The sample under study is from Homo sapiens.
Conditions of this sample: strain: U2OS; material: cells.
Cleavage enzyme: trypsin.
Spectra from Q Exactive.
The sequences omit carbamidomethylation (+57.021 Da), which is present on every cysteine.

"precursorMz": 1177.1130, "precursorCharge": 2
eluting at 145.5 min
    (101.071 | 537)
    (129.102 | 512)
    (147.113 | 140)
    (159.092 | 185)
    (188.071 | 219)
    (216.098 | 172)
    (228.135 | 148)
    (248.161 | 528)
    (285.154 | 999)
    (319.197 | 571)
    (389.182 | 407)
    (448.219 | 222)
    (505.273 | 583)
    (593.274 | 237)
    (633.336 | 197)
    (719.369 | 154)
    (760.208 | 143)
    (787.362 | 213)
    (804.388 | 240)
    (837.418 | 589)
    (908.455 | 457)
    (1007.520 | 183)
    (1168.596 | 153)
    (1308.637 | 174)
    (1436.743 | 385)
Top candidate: GVQYLNEIKDSVVAGFQWATK (99%)
Modifications: none; Share of listed intensity explained: 84%; Bonds covered: 13 of 20; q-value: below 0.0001; Source protein: Elongation factor 2 (EEF2, P13639); Location: 668-688; Protein's organism: Homo sapiens; Residues whose order the peaks leave open: G1-Q3, L5-E7, D10-V12, G15-F16
Interpreted peaks: Q immonium 101.071, a2 129.102, y1 147.113, W immonium 159.092, int. VQ 228.135, y2 248.161, b3 285.154, y3 319.197, b4 448.219, y4 505.273, y5 633.336, b7-17 787.362, b7 804.388, y7 837.418, y8 908.455, y9 1007.520, prec-17^2 1168.596, y12 1308.637, y13 1436.743